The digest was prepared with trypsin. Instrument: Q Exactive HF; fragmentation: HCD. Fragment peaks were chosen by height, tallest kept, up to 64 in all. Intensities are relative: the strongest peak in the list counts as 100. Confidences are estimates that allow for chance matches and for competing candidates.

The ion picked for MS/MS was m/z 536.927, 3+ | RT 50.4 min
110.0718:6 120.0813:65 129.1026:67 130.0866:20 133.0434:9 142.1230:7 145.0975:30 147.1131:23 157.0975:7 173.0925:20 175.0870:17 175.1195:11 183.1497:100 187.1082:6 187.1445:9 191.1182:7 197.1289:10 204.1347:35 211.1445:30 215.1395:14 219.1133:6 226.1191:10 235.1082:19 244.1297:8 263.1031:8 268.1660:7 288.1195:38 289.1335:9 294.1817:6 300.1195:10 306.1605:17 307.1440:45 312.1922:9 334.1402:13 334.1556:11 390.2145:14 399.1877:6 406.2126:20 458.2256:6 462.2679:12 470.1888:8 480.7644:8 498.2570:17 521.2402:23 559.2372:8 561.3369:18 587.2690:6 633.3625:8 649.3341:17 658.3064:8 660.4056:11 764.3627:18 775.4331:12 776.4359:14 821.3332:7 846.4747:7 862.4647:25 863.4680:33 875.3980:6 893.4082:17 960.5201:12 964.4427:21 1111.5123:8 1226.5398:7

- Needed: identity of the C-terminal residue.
  K, lysine.

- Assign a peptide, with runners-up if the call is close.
  PLTADFAEDKDVC(cam)K
Chance of being right: 0.99

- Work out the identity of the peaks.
  147.1131 → y1+
307.1440 → y2+
406.2126 → y3+
521.2402 → y4+
649.3341 → y5+
764.3627 → y6+
893.4082 → y7+
964.4427 → y8+
1111.5123 → y9+
1226.5398 → y10+
211.1445 → b2+
312.1922 → b3+
498.2570 → b5+
129.1026 → y1-H2O+
130.0866 → y1-NH3+
289.1335 → y2-H2O+
875.3980 → y7-H2O+
294.1817 → b3-H2O+
183.1497 → a2+
145.0975 → int TA-CO
173.0925 → int TA
187.1445 → int LT-CO
191.1182 → int FA-CO
197.1289 → int LT-H2O
215.1395 → int LT
219.1133 → int FA
235.1082 → int DF-CO
244.1297 → int DK
263.1031 → int DF
288.1195 → int TAD
334.1402 → int ADF
458.2256 → int DKDV
120.0813 → F immonium
133.0434 → C(cam) immonium

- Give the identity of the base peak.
  It is a2+ at m/z 183.1497: the first 2 residues (PL), charge 1+, minus CO.

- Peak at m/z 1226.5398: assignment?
  m/z 1226.5398 = y10+; the last 10 residues (DFAEDKDVCK), charge 1+.